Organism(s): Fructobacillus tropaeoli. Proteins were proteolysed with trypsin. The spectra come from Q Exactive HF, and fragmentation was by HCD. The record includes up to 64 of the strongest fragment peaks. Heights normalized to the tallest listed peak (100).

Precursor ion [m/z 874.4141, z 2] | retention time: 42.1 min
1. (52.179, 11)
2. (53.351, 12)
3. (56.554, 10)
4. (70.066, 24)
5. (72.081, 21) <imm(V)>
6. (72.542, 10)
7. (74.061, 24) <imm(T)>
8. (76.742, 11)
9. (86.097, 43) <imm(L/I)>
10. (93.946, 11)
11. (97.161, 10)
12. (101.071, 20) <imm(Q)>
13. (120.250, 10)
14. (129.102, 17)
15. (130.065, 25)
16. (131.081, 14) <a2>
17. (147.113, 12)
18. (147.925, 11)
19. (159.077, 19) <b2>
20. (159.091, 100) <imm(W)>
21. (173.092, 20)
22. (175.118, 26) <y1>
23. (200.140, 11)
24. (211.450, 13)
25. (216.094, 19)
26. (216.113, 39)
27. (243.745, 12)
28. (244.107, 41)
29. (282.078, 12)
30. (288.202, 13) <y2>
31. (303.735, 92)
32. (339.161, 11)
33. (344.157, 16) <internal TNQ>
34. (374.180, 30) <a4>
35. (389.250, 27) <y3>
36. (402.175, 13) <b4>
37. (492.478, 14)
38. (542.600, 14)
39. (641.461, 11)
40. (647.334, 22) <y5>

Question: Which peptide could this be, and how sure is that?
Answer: SAGWTNQEQVEETIR
Confidence in the match: 0.99

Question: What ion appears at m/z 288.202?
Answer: Peak m/z 288.202 -> y2: the last 2 residues (IR), charge 1+.

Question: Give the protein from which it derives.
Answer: Threonine synthase (FTRO_0021030, A0A3F3GZS2), residues 370 to 384 (shared; other genes: 1).

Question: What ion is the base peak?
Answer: Ion imm(W) is the peak at m/z 159.091: the immonium ion of tryptophan.